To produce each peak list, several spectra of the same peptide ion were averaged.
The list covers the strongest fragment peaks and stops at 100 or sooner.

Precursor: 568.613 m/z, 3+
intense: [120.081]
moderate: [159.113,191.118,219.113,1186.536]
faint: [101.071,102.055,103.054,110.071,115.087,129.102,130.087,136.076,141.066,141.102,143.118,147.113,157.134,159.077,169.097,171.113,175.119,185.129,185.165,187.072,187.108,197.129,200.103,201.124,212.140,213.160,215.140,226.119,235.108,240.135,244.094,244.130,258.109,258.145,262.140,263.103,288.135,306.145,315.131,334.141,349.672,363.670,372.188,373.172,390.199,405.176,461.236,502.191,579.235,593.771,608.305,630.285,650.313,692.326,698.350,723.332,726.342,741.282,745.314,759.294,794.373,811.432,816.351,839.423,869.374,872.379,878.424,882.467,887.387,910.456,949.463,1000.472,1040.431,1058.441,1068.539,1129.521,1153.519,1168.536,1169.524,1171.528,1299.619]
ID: FASVLGEIAADFAQDK, carrying a sodium ion in place of a proton (+21.982 Da) at an undetermined site
Confidence: 99%
Protein match: N-methyl-L-tryptophan oxidase (solA, P40874)
Location: 342-357
Taxon: Escherichia coli
Annotated peaks: imm(Q) 101.07 | imm(E) 102.06 | imm(F) 120.08 | y1-18 129.10 | y1-17 130.09 | internal AS-18 141.07 | internal LG-28 143.12 | y1 147.11 | internal IA-28 157.13 | internal AS 159.08 | internal SV-28 159.11 | internal SV-18 169.10 | internal LG 171.11 | internal IA 185.13 | internal VL-28 185.17 | internal GE 187.07 | internal SV 187.11 | a2 191.12 | internal AQ 200.10 | internal VL 213.16 | b2 219.11 | internal ASV-18 240.14 | internal QD 244.09 | y2-18 244.13 | internal ASV 258.15 | y2 262.14 | b3-18 288.14 | b3 306.15 | internal AQD 315.13 | y3-18 372.19 | y3 390.20 | y4 461.24 | y11^2+ 593.77 | y5 608.31 | y12^2+ 650.31 | y6 745.31 | y7 816.35 | y8-18 869.37 | y8 887.39 | y9 1000.47 | y10 1129.52 | y11-18 1168.54 | y11-18 13C 1169.52 | y11 1186.54 | y12 1299.62

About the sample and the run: Species sampled: Escherichia coli. Note that fragmentation was by HCD.